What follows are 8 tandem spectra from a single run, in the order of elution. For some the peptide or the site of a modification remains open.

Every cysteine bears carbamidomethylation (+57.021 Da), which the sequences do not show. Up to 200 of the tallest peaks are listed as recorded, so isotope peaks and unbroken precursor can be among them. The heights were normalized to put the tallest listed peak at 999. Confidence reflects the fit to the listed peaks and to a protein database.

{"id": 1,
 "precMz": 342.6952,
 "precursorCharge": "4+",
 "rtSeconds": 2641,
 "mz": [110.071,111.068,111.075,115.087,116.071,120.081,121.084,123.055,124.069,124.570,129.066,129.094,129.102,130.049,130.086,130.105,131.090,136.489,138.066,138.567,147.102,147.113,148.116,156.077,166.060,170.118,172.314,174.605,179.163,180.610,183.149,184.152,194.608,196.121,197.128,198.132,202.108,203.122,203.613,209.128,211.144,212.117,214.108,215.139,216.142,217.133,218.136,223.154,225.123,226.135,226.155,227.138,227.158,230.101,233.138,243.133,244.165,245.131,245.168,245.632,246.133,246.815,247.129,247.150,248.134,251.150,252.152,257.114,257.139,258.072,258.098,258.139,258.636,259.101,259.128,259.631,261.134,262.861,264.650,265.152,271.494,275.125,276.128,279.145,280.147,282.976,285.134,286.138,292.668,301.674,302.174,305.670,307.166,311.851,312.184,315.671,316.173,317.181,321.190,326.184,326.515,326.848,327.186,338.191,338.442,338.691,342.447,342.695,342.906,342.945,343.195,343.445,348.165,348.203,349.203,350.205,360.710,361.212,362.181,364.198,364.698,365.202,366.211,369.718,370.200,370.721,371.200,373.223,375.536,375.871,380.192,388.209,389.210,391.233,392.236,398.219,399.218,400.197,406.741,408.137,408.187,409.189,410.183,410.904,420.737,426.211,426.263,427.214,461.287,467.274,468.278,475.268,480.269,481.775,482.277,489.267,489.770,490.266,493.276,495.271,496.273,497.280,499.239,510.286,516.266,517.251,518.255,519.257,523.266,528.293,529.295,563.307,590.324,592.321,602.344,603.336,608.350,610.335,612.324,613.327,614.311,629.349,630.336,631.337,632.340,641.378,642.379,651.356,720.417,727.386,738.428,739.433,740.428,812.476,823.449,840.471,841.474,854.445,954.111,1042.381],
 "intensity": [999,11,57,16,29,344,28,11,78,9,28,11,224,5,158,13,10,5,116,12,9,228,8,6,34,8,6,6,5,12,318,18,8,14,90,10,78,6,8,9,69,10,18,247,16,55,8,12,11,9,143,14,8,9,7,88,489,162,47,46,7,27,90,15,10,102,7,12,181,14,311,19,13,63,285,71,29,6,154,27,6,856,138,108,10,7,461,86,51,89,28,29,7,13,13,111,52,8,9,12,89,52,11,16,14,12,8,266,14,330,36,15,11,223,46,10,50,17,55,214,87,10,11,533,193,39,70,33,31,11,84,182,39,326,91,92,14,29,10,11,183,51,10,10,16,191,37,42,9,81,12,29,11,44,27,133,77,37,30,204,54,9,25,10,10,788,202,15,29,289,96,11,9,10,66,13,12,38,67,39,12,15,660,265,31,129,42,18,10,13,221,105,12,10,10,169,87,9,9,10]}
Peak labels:
mz,ion
147.113,y1 +K
244.165,y2 +P
391.233,y3 +F
196.121,y3²⁺
528.293,y4 +H
264.650,y4²⁺
641.378,y5 +I
321.190,y5²⁺
738.428,y6 +P
369.718,y6²⁺
246.815,y6³⁺
426.263,y7²⁺ +I
410.904,y10³⁺ +HLQ[Deamidated]
275.125,b2 +HH
138.066,b2²⁺
388.209,b3 +L
194.608,b3²⁺
517.251,b4 +Q[Deamidated]
259.128,b4²⁺
630.336,b5 +I
315.671,b5²⁺
727.386,b6 +P
364.198,b6²⁺
243.133,b6³⁺
840.471,b7 +I
420.737,b7²⁺
489.267,b8²⁺ +H
326.515,b8³⁺
375.536,b9³⁺ +F
129.102,y1-H2O
130.086,y1-NH3
226.155,y2-H2O
227.138,y2-NH3
373.223,y3-H2O
257.114,b2-H2O
370.200,b3-H2O
499.239,b4-H2O
612.324,b5-H2O
823.449,b7-NH3
480.269,b8-H2O²⁺
247.129,a2
602.344,a5
812.476,a7
338.191,precursor-H2O⁴⁺
338.442,precursor-NH3⁴⁺
342.695,precursor⁴⁺
183.149,int. IP-CO
211.144,int. IP
223.154,int. HL-CO
251.150,int. HL
257.139,int. HF-CO
285.134,int. HF
348.203,int. PIH
380.192,int. HLQ[Deamidated]
398.219,int. IHF
461.287,int. IPIH
493.276,int. HLQ[Deamidated]I
495.271,int. PIHF
592.321,int. PIHFP
110.071,imm. H
120.081,imm. F
111.075,imm. H+i
121.084,imm. F+i
130.105,y1-H2O+i
131.090,y1-NH3+i
138.567,b2²⁺+i
148.116,y1+i
184.152,int. IP-CO+i
227.158,y2-H2O+i
245.168,y2+i
247.150,y6³⁺+i
248.134,a2+i
252.152,int. HL+i
259.631,b4²⁺+i
265.152,y4²⁺+i
276.128,b2+i
286.138,int. HF+i
316.173,b5²⁺+i
326.848,b8³⁺+i
327.186,b8³⁺+2i
338.691,precursor-NH3⁴⁺+i
342.945,precursor⁴⁺+i
343.195,precursor⁴⁺+2i
343.445,precursor⁴⁺+3i
349.203,int. PIH+i
350.205,int. PIH+2i
364.698,b6²⁺+i
365.202,b6²⁺+2i
371.200,b3-H2O+i
375.871,b9³⁺+i
389.210,b3+i
392.236,y3+i
489.770,b8²⁺+i
496.273,int. PIHF+i
497.280,int. PIHF+2i
518.255,b4+i
519.257,b4+2i
529.295,y4+i
613.327,b5-H2O+i
631.337,b5+i
632.340,b5+2i
642.379,y5+i
739.433,y6+i
841.474,b7+i
Call: HHLQ[Deamidated]IPIHFPK
Estimated confidence: secure
Modified residues: deamidation on Q4
Formula: C66H98N18O14
Matched intensity: 81%
From protein: Glutathione S-transferase kappa 1 (GSTK1, Q9Y2Q3)
Species: Homo sapiens

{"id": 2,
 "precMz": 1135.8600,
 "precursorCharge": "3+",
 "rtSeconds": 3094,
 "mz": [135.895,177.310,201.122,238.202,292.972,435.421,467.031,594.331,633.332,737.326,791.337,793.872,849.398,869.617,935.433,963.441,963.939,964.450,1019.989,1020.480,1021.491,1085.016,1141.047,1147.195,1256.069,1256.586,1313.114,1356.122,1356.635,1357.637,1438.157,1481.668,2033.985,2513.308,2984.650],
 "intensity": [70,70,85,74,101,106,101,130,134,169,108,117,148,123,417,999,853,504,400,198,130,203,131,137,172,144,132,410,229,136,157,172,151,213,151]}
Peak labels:
mz,ion
633.332,y5
849.398,y7 +SE
737.326,y13²⁺
793.872,y14²⁺ +L
963.441,y18²⁺
1019.989,y19²⁺ +I
1141.047,y21²⁺ +LE
1256.069,y23²⁺ +DD
1356.122,y25²⁺ +SL
201.122,b2 +IS
963.939,y18²⁺+i
964.450,y18²⁺+2i
1356.635,y25²⁺+i
Call: ISENSYSLDDLEIGPGQLSSSTFDSEKNESR via the M+1 peak
Estimated confidence: probable
Modified residues: none
Formula: C142H222N38O59
Matched intensity: 57%
From protein: LIM domain and actin-binding protein 1 (LIMA1, Q9UHB6)
Species: Homo sapiens

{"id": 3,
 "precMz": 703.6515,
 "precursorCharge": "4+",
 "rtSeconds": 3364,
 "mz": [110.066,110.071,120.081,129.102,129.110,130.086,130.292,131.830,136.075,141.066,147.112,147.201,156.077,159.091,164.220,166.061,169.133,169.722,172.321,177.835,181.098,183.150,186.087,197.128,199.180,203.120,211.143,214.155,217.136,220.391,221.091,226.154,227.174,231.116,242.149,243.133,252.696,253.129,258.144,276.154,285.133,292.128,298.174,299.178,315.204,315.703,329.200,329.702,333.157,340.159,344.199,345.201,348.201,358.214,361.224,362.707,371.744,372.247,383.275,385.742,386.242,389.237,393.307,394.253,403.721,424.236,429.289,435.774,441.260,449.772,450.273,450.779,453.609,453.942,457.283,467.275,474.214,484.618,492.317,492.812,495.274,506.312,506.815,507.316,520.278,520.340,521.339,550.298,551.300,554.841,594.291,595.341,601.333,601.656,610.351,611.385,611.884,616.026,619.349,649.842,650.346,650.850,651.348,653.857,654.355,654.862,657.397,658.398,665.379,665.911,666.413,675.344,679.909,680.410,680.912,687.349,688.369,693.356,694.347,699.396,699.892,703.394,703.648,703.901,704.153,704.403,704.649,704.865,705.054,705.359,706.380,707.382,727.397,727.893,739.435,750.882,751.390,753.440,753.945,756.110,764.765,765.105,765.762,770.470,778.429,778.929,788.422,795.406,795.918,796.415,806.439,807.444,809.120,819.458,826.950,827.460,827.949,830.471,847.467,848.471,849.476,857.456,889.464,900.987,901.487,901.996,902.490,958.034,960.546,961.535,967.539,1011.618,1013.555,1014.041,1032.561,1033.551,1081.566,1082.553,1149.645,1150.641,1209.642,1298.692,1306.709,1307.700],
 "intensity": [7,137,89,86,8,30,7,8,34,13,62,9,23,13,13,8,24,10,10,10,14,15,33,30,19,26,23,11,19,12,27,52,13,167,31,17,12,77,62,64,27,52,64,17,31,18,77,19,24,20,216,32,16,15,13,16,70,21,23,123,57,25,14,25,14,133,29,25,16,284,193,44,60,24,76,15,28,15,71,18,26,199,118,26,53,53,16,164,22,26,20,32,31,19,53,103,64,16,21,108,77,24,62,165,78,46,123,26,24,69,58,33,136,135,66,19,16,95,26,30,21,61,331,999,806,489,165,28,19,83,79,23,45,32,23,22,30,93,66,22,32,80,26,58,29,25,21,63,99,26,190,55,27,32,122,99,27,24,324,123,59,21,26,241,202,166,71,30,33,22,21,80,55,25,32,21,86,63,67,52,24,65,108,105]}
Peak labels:
mz,ion
147.112,y1 +K
276.154,y2 +E
389.237,y3 +L
520.278,y4 +M
619.349,y5 +V
706.380,y6 +S
819.458,y7 +L
1081.566,y9 +DF
1209.642,y10 +K
1306.709,y11 +P
653.857,y11²⁺
727.397,y12²⁺ +F
795.918,y13²⁺ +H
900.987,y15²⁺ +PI
227.174,b2 +LL
383.275,b3 +R
520.340,b4 +H
657.397,b5 +H
329.200,b5²⁺
770.470,b6 +L
385.742,b6²⁺
449.772,b7²⁺ +Q
1011.618,b8 +I
506.312,b8²⁺
554.841,b9²⁺ +P
611.385,b10²⁺ +I
679.909,b11²⁺ +H
453.609,b11³⁺
753.440,b12²⁺ +F
616.026,b15³⁺ +PKD
764.765,b19³⁺
129.102,y1-H2O
130.086,y1-NH3
258.144,y2-H2O
601.333,y5-H2O
688.369,y6-H2O
441.260,b7-NH3²⁺
199.180,a2
699.396,precursor-NH3⁴⁺
703.648,precursor⁴⁺
183.150,int. IP-CO
203.120,int. VM-CO
211.143,int. IP
214.155,int. LQ-CO
226.154,int. PK
231.116,int. VM
242.149,int. LQ
243.133,int. LE
285.133,int. HF
344.199,int. VML
348.201,int. PIH
110.071,imm. H
120.081,imm. F
329.702,b5²⁺+i
345.201,int. VML+i
386.242,b6²⁺+i
450.273,b7²⁺+i
453.942,b11³⁺+i
506.815,b8²⁺+i
507.316,b8²⁺+2i
521.339,b4+i
611.884,b10²⁺+i
654.355,y11²⁺+i
654.862,y11²⁺+2i
658.398,b5+i
680.410,b11²⁺+i
680.912,b11²⁺+2i
703.901,precursor⁴⁺+i
704.153,precursor⁴⁺+2i
704.403,precursor⁴⁺+3i
707.382,y6+i
727.893,y12²⁺+i
753.945,b12²⁺+i
765.105,b19³⁺+i
796.415,y13²⁺+i
901.487,y15²⁺+i
901.996,y15²⁺+2i
902.490,y15²⁺+3i
Call: LLRHHLQIPIHFPKDFLSVMLEK
Estimated confidence: secure
Modified residues: none
Formula: C133H211N35O30S
Matched intensity: 64%
From protein: Glutathione S-transferase kappa 1 (GSTK1, Q9Y2Q3)
Species: Homo sapiens

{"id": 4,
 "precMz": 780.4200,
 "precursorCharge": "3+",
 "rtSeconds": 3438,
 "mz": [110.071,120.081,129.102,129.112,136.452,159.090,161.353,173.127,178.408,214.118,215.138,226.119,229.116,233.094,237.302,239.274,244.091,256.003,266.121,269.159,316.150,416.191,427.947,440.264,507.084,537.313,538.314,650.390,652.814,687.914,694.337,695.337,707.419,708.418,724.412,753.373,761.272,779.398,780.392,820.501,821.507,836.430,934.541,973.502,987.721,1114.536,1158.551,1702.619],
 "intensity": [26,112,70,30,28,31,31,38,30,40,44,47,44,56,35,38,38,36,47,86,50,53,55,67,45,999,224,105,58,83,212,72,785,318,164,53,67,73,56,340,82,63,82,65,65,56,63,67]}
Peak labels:
mz,ion
440.264,y4
537.313,y5 +P
269.159,y5²⁺
650.390,y6 +I
707.419,y7 +G
820.501,y8 +I
1158.551,b11
836.430,b16-H2O²⁺
233.094,a2
215.138,int. TL
244.091,int. AGD
120.081,imm. F
129.112,imm. R
538.314,y5+i
708.418,y7+i
821.507,y8+i
Call: EMAGDN[Deamidated]KLLGQFTLIGIPPAPR
Estimated confidence: uncertain
Alternative assignments: EMAGDNKLLGQ[Deamidated]FTLIGIPPAPR - uncertain
Positional isomers that this scan does not fully resolve.
From protein: Stress-70 protein, mitochondrial (HSPA9, P38646)
Species: Homo sapiens

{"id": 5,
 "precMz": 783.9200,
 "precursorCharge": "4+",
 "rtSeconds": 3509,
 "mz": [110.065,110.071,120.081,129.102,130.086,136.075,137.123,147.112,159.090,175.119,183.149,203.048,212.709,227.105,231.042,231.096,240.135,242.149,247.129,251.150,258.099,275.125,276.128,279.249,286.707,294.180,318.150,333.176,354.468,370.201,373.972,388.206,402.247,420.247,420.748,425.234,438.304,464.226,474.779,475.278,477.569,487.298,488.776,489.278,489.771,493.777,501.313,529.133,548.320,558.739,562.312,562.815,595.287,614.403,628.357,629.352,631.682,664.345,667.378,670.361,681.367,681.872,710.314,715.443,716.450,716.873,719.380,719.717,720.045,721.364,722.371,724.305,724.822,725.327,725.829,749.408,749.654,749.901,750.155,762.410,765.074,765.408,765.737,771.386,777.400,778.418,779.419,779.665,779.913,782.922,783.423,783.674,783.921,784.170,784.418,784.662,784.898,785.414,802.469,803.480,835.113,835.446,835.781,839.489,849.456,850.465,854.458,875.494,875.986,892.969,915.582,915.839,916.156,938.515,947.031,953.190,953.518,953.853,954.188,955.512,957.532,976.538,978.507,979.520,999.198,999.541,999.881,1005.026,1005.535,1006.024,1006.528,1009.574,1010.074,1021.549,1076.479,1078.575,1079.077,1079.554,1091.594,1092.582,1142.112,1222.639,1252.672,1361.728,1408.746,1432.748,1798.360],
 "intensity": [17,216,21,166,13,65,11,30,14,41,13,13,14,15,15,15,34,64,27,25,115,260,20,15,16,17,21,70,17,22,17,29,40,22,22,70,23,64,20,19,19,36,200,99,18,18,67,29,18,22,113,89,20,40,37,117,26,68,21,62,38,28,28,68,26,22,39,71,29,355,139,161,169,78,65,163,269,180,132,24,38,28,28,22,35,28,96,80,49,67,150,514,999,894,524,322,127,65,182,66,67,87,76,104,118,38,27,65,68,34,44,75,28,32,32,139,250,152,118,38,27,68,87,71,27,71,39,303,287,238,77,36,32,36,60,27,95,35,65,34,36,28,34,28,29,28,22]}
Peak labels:
mz,ion
175.119,y1 +R
464.226,y4 +SAM
664.345,y6 +SL
721.364,y7 +G
849.456,y8 +K
425.234,y8²⁺
978.507,y9 +E
1091.594,y10 +L
1222.639,y11 +M
1408.746,y13 +SV
1005.026,y18²⁺
670.361,y18³⁺
1078.575,y19²⁺ +F
719.380,y19³⁺
765.074,y20³⁺ +H
835.113,y22³⁺ +PI
953.190,y25³⁺ +LQI
749.408,y26⁴⁺ +H
275.125,b2 +HH
388.206,b3 +L
629.352,b5 +QI
839.489,b7 +PI
420.247,b7²⁺
976.538,b8 +H
488.776,b8²⁺
562.312,b9²⁺ +F
955.512,b16²⁺
1142.112,b19²⁺ +MLE
370.201,b3-H2O
947.031,b16-NH3²⁺
247.129,a2
779.419,precursor-NH3⁴⁺
783.674,precursor⁴⁺
242.149,int. LQ
251.150,int. HL
318.150,int. SVM
110.071,imm. H
120.081,imm. F
276.128,b2+i
420.748,b7²⁺+i
489.278,b8²⁺+i
562.815,b9²⁺+i
719.717,y19³⁺+i
720.045,y19³⁺+2i
722.371,y7+i
749.654,y26⁴⁺+i
749.901,y26⁴⁺+2i
750.155,y26⁴⁺+3i
765.408,y20³⁺+i
765.737,y20³⁺+2i
779.665,precursor-NH3⁴⁺+i
779.913,precursor-NH3⁴⁺+2i
783.921,precursor⁴⁺+i
784.170,precursor⁴⁺+2i
784.418,precursor⁴⁺+3i
835.446,y22³⁺+i
835.781,y22³⁺+2i
850.465,y8+i
953.518,y25³⁺+i
953.853,y25³⁺+2i
954.188,y25³⁺+3i
1005.535,y18²⁺+i
1079.077,y19²⁺+i
Call: HHLQIPIHFPKDFLSVMLEKGSLSAMR via the M+1 peak
Estimated confidence: probable
Modified residues: none
Formula: C143H227N39O36S2
Matched intensity: 67%
From protein: Glutathione S-transferase kappa 1 (GSTK1, Q9Y2Q3)
Species: Homo sapiens

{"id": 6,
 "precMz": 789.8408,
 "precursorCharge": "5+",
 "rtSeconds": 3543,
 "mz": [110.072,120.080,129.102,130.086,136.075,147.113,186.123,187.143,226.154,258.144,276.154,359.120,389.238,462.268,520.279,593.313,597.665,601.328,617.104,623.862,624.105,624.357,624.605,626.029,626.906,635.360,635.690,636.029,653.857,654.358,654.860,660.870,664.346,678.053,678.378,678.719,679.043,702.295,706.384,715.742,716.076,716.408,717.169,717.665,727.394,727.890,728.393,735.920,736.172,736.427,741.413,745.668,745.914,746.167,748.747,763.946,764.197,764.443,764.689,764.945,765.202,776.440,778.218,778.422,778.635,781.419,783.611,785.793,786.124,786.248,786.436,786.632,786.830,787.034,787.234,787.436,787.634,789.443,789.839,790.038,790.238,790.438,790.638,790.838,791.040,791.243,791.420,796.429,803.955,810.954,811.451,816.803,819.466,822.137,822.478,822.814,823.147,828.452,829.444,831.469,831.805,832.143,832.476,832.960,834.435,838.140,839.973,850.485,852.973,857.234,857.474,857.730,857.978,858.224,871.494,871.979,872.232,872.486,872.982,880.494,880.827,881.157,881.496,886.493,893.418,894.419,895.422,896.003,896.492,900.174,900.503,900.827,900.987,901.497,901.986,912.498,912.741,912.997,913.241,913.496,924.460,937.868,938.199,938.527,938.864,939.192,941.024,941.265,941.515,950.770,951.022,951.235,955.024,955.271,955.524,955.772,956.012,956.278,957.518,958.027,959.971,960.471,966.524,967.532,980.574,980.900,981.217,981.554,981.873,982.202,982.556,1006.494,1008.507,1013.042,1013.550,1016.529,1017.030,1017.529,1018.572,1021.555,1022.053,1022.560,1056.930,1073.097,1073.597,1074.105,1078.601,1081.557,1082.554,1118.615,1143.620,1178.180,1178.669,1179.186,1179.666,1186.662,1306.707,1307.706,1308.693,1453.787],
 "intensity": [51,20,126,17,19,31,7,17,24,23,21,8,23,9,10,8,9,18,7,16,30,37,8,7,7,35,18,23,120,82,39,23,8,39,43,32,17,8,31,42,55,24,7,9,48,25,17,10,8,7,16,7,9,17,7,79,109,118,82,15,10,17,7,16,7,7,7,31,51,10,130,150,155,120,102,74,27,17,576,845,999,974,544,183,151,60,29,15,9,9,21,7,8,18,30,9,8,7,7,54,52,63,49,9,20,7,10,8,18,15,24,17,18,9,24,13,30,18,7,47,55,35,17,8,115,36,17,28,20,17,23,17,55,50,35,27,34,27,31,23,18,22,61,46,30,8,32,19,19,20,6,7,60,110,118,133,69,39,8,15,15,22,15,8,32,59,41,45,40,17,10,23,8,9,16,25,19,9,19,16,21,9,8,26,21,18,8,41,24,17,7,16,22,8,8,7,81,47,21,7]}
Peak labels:
mz,ion
147.113,y1 +K
276.154,y2 +E
389.238,y3 +L
520.279,y4 +M
706.384,y6 +SV
819.466,y7 +L
966.524,y8 +F
1081.557,y9 +D
1306.707,y11 +PK
653.857,y11²⁺
1453.787,y12 +F
727.394,y12²⁺
900.987,y15²⁺ +PIH
957.518,y16²⁺ +I
1021.555,y17²⁺ +Q
900.174,y22³⁺
937.868,y23³⁺ +L
980.574,y24³⁺ +K
186.123,b2 +KG
462.268,b4 +LY
593.313,b5 +M
664.346,b6 +A
893.418,b8 +ND
1006.494,b9 +L
896.003,b15²⁺
597.665,b15³⁺
635.360,b16³⁺ +L
678.053,b17³⁺ +Q
1073.097,b18²⁺ +I
715.742,b18³⁺
1178.180,b20²⁺ +PI
785.793,b20³⁺
831.469,b21³⁺ +H
880.494,b22³⁺ +F
129.102,y1-H2O
130.086,y1-NH3
258.144,y2-H2O
601.328,y5-H2O
1013.042,y17-NH3²⁺
786.248,precursor-H2O⁵⁺
786.436,precursor-NH3⁵⁺
789.839,precursor⁵⁺
110.072,imm. H
120.080,imm. F
136.075,imm. Y
635.690,b16³⁺+i
636.029,b16³⁺+2i
654.358,y11²⁺+i
654.860,y11²⁺+2i
716.076,b18³⁺+i
716.408,b18³⁺+2i
727.890,y12²⁺+i
728.393,y12²⁺+2i
786.124,b20³⁺+i
786.632,precursor-NH3⁵⁺+i
786.830,precursor-NH3⁵⁺+2i
787.034,precursor-NH3⁵⁺+3i
790.038,precursor⁵⁺+i
790.238,precursor⁵⁺+2i
790.438,precursor⁵⁺+3i
831.805,b21³⁺+i
832.143,b21³⁺+2i
832.476,b21³⁺+3i
880.827,b22³⁺+i
881.157,b22³⁺+2i
881.496,b22³⁺+3i
894.419,b8+i
895.422,b8+2i
900.503,y22³⁺+i
901.497,y15²⁺+i
938.199,y23³⁺+i
938.527,y23³⁺+2i
938.864,y23³⁺+3i
958.027,y16²⁺+i
967.532,y8+i
980.900,y24³⁺+i
1013.550,y17-NH3²⁺+i
1022.053,y17²⁺+i
1022.560,y17²⁺+2i
1073.597,b18²⁺+i
1074.105,b18²⁺+2i
1082.554,y9+i
1307.706,y11+i
Call: KGLYMANDLKLLRHHLQIPIHFPKDFLSVMLEK
Estimated confidence: secure
Modified residues: none
Formula: C184H294N48O44S2
Matched intensity: 64%
From protein: Glutathione S-transferase kappa 1 (GSTK1, Q9Y2Q3)
Species: Homo sapiens

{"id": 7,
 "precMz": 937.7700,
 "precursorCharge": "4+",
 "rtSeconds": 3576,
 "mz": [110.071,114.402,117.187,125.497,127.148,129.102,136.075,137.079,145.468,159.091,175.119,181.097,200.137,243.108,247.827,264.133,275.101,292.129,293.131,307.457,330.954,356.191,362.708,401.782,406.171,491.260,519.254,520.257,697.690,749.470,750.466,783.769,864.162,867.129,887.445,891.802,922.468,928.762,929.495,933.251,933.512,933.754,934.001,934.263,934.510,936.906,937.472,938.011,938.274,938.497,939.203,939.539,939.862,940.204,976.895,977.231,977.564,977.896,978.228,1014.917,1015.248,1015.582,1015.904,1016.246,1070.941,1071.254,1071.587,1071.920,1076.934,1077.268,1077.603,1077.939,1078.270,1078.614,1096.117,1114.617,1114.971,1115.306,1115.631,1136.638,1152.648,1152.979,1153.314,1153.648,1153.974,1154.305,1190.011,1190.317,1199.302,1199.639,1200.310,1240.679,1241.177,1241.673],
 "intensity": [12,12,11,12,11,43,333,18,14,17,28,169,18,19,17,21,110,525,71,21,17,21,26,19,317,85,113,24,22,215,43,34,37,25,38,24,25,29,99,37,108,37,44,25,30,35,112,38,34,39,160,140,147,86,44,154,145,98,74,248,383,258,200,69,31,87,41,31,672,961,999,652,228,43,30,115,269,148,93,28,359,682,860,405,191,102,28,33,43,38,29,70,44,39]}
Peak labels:
mz,ion
175.119,y1 +R
749.470,y7
1096.117,y21²⁺
976.895,y27³⁺
1014.917,y28³⁺ +N
1076.934,y29³⁺ +W
1114.617,y30³⁺ +I
1152.648,y31³⁺ +N
292.129,b2 +YQ
406.171,b3 +N
519.254,b4 +I
275.101,b2-NH3
1240.679,b21-NH3²⁺
264.133,a2
491.260,a4
933.251,precursor-NH3⁴⁺
243.108,int. QN
356.191,int. QNI
136.075,imm. Y
159.091,imm. W
137.079,imm. Y+i
293.131,b2+i
520.257,b4+i
977.231,y27³⁺+i
977.564,y27³⁺+2i
977.896,y27³⁺+3i
1015.248,y28³⁺+i
1015.582,y28³⁺+2i
1077.268,y29³⁺+i
1077.603,y29³⁺+2i
1077.939,y29³⁺+3i
1152.979,y31³⁺+i
1153.314,y31³⁺+2i
1153.648,y31³⁺+3i
1241.177,b21-NH3²⁺+i
1241.673,b21-NH3²⁺+2i
Call: YQNIWNINLQLRPSLITGIMKDSGNKPPGLLPR via the M+1 peak
Estimated confidence: probable
Modified residues: none
Formula: C169H276N48O46S
Matched intensity: 72%
From protein: Glutathione S-transferase kappa 1 (GSTK1, Q9Y2Q3)
Species: Homo sapiens

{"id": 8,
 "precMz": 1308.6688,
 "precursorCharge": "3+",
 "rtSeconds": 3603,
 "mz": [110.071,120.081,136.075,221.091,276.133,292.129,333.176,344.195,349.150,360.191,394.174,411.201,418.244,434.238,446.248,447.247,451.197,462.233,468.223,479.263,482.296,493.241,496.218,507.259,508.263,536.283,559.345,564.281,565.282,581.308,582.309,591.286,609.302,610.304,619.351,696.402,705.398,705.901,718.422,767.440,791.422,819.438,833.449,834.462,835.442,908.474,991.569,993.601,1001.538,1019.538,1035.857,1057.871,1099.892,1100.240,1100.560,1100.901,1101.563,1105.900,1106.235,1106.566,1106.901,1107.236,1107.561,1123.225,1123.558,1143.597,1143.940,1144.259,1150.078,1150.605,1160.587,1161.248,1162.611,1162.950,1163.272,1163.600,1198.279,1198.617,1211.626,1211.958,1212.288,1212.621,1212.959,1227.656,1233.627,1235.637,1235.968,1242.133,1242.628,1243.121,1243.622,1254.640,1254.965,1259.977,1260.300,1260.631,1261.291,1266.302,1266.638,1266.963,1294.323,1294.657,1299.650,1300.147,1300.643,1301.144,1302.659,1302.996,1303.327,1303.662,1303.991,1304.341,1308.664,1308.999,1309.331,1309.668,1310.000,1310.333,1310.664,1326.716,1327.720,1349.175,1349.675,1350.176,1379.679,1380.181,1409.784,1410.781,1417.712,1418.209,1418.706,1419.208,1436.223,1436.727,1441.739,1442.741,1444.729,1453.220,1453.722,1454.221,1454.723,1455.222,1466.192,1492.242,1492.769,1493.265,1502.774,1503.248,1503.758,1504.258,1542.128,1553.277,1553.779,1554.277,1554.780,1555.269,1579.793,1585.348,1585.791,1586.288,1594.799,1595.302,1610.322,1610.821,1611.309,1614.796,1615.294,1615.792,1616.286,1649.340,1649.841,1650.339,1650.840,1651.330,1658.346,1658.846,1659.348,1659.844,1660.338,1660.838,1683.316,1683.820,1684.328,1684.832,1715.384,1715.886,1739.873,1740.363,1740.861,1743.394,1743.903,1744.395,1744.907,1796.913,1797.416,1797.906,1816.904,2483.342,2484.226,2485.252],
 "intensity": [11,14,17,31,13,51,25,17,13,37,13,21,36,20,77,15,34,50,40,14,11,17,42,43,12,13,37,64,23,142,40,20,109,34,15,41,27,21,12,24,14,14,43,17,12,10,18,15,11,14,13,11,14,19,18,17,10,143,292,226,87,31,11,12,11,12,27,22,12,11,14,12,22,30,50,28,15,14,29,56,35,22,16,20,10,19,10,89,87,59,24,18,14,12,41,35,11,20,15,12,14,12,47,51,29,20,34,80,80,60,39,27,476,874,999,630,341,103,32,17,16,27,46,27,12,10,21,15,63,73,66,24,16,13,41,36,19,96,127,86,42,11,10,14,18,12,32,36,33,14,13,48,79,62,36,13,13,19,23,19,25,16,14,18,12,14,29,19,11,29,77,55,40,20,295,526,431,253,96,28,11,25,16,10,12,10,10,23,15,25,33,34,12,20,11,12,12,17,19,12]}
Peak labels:
mz,ion
333.176,y3 +GEK
559.345,y5 +LL
696.402,y6 +H
767.440,y7 +A
993.601,y9 +LL
1409.784,y12 +RME
705.398,y12²⁺
908.474,y16²⁺
1242.133,y22²⁺
1299.650,y23²⁺ +D
1349.175,y24²⁺ +V
1417.712,y25²⁺ +H
1453.220,y26²⁺ +A
1553.277,y28²⁺ +TV
1658.346,y30²⁺ +PI
1743.394,y32²⁺ +GL
1211.626,y33³⁺ +F
221.091,b2 +YG
292.129,b3 +A
496.218,b5 +FG
609.302,b6 +L
819.438,b8 +PI
1227.656,b12
1326.716,b13 +V
1441.739,b14 +D
1466.192,b27²⁺
1614.796,b30²⁺ +LLA
1683.316,b31²⁺ +H
1739.873,b32²⁺ +L
1233.627,y22-NH3²⁺
1649.340,y30-H2O²⁺
1649.841,y30-NH3²⁺
591.286,b6-H2O
1001.538,b10-H2O
468.223,a5
581.308,a6
1302.659,precursor-H2O³⁺
1308.664,precursor³⁺
276.133,int. GAF
482.296,int. PITVA
619.351,int. PITVAH
110.071,imm. H
120.081,imm. F
136.075,imm. Y
582.309,a6+i
610.304,b6+i
705.901,y12²⁺+i
1211.958,y33³⁺+i
1212.288,y33³⁺+2i
1212.621,y33³⁺+3i
1242.628,y22²⁺+i
1243.121,y22²⁺+2i
1243.622,y22²⁺+3i
1300.147,y23²⁺+i
1300.643,y23²⁺+2i
1301.144,y23²⁺+3i
1302.996,precursor-H2O³⁺+i
1303.327,precursor-H2O³⁺+2i
1303.662,precursor-H2O³⁺+3i
1308.999,precursor³⁺+i
1309.331,precursor³⁺+2i
1309.668,precursor³⁺+3i
1327.720,b13+i
1349.675,y24²⁺+i
1350.176,y24²⁺+2i
1410.781,y12+i
1418.209,y25²⁺+i
1418.706,y25²⁺+2i
1419.208,y25²⁺+3i
1442.741,b14+i
1453.722,y26²⁺+i
1454.221,y26²⁺+2i
1454.723,y26²⁺+3i
1553.779,y28²⁺+i
1554.277,y28²⁺+2i
1554.780,y28²⁺+3i
1615.294,b30²⁺+i
1615.792,b30²⁺+2i
1616.286,b30²⁺+3i
1650.339,y30-NH3²⁺+i
1650.840,y30-NH3²⁺+2i
1651.330,y30-NH3²⁺+3i
1658.846,y30²⁺+i
1659.348,y30²⁺+2i
1659.844,y30²⁺+3i
1683.820,b31²⁺+i
1684.328,b31²⁺+2i
1684.832,b31²⁺+3i
1740.363,b32²⁺+i
1740.861,b32²⁺+2i
1743.903,y32²⁺+i
1744.395,y32²⁺+2i
1744.907,y32²⁺+3i
Call: YGAFGLPITVAHVDGQTHMLFGSDRMELLAHLLGEK
Estimated confidence: secure
Modified residues: none
Formula: C177H275N47O50S2
Matched intensity: 70%
From protein: Glutathione S-transferase kappa 1 (GSTK1, Q9Y2Q3)
Species: Homo sapiens

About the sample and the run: Species of origin: Homo sapiens. Protease for the digest: trypsin. Fragmentation was carried out by HCD.